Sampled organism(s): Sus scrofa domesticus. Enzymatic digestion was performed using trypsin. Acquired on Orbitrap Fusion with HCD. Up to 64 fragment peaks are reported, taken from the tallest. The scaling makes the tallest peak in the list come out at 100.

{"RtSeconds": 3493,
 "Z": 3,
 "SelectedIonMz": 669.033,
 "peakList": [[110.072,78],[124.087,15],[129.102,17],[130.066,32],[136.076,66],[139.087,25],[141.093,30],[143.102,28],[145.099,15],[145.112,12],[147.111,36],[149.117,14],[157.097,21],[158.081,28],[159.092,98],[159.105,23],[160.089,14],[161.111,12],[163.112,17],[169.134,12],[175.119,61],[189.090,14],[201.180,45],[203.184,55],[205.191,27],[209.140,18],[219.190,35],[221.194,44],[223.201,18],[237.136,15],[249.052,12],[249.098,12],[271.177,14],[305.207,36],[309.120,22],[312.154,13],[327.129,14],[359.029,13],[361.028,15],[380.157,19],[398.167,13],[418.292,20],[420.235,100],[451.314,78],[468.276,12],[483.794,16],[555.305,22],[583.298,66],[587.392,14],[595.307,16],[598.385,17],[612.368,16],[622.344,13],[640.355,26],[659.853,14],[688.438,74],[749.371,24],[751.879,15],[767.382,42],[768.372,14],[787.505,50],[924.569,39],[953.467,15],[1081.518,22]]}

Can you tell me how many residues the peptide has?
Number of residues: 14.

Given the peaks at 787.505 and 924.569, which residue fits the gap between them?
Gap 137.064: histidine (H), residue mass 137.059.

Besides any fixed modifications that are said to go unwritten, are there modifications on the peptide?
Yes (an iTRAQ 8-plex tag on the N-terminus).

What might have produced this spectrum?
[iTRAQ8plex]-DYPSWQHVTLSVLR
Probability: 0.99

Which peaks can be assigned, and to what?
imm. H 110.07
imm. Y 136.08
imm. W 159.09
y1 175.12
int. HV-CO 209.14
int. HV 237.14
y2-NH3 271.18
b1 420.24
a2 555.31
b2 583.30
y5 587.39
y6 688.44
b4-H2O 749.37
b4 767.38
y7 787.51
y8 924.57
b5 953.47
b6 1081.52

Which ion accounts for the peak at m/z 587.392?
The signal at m/z 587.392 is annotated y5: the last 5 residues (LSVLR), charge 1+.

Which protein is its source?
Leucine--tRNA ligase, cytoplasmic (A0A8D1IU79), residues 943 to 956 (other genes whose proteins hold it: 76).

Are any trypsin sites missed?
No, none.